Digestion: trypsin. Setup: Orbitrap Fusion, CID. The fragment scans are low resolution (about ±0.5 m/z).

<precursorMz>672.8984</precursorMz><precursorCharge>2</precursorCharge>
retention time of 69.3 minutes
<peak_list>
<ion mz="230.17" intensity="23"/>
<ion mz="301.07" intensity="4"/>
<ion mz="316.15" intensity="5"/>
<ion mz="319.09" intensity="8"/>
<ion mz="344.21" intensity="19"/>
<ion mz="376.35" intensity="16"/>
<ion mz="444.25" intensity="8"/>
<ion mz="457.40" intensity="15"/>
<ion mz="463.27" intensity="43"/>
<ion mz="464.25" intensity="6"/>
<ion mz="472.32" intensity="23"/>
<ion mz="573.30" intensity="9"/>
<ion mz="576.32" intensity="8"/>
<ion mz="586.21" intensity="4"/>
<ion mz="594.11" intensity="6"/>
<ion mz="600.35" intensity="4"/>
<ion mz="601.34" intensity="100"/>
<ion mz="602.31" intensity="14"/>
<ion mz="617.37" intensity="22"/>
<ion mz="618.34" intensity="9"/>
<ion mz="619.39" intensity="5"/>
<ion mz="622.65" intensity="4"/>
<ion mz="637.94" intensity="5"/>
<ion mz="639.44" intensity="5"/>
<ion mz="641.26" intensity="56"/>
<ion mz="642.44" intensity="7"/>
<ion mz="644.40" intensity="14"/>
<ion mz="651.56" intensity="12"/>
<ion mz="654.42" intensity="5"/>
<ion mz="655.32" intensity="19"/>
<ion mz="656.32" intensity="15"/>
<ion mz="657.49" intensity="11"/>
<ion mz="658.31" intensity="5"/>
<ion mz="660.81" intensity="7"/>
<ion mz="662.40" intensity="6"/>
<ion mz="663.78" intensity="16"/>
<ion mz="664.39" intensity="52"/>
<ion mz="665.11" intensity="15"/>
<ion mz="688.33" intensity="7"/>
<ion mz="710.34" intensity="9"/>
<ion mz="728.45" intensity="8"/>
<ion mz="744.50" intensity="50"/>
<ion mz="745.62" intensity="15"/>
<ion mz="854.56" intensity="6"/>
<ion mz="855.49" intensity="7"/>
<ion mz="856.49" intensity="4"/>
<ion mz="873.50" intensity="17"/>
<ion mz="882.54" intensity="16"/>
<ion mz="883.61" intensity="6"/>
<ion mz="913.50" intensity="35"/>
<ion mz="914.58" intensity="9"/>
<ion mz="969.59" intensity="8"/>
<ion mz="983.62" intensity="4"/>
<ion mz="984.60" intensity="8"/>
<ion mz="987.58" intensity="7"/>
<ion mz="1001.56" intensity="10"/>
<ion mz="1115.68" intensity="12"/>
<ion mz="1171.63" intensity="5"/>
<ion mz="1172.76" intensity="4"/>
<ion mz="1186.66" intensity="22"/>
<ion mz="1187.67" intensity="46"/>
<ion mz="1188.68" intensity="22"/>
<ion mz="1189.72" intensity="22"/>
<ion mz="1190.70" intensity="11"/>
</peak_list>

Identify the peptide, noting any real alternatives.
  [+229.1629]-NQEAPISK[+229.1629] | 99%

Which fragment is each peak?
316.15 is a1, 344.21 is b1, 376.35 is y1, 444.25 is a2, 463.27 is y2, 464.25 is y2 iso1, 472.32 is b2, 573.30 is a3, 576.32 is y3, 601.34 is b3, 602.31 is b3 iso1, 644.40 is a4, 654.42 is b4-H2O, 655.32 is b4-NH3, 664.39 is prec-H2O++, 744.50 is y5, 745.62 is y5 iso1, 854.56 is a6, 855.49 is y6-H2O, 873.50 is y6, 882.54 is b6, 883.61 is b6 iso1, 969.59 is b7, 983.62 is y7-H2O, 984.60 is y7-NH3, 1001.56 is y7

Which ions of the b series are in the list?
b1, b2, b3, b6 and b7.

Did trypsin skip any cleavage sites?
No, none.